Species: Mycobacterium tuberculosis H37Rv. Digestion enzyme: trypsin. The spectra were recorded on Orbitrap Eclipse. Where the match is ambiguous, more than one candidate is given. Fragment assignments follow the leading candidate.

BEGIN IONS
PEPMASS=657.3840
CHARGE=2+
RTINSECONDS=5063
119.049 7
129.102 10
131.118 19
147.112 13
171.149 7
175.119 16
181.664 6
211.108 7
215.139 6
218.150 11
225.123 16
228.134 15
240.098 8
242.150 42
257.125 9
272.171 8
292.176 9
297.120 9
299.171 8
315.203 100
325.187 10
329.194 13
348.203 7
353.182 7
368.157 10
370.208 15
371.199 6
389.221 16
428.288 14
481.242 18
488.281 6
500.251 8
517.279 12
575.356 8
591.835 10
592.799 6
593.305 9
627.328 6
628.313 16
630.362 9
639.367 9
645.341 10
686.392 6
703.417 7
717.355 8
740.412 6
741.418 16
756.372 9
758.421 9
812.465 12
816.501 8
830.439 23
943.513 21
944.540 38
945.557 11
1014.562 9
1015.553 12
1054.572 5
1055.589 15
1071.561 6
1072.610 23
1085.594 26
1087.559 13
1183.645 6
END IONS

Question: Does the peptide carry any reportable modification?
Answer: No, none.

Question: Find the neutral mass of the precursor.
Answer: (m/z − 1.00728) × 2 = 1312.753 Da.

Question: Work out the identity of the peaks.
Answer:
| m/z | ion |
|---|---|
| 147.112 | y1 |
| 218.150 | y2 |
| 315.203 | y3 |
| 428.288 | y4 |
| 575.356 | y5 |
| 703.417 | y6 |
| 816.501 | y7 |
| 1072.610 | y10 |
| 242.150 | b2 |
| 370.208 | b3 |
| 129.102 | y1-H2O |
| 686.392 | y6-NH3 |
| 1055.589 | y10-NH3 |
| 1183.645 | y11-NH3 |
| 225.123 | b2-NH3 |
| 353.182 | b3-NH3 |
| 481.242 | b5-NH3 |
| 257.125 | internal QQ |
| 389.221 | internal LQF |

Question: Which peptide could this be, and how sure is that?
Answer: IQQGALQFIPAK
ID confidence: almost certain
Could also be: none

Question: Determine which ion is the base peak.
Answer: m/z 315.203 represents y3, namely the last 3 residues (PAK), charge 1+.

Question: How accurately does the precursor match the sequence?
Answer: Computed m/z 657.3824, giving +2.4 ppm error.

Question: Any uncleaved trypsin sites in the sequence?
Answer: None were missed.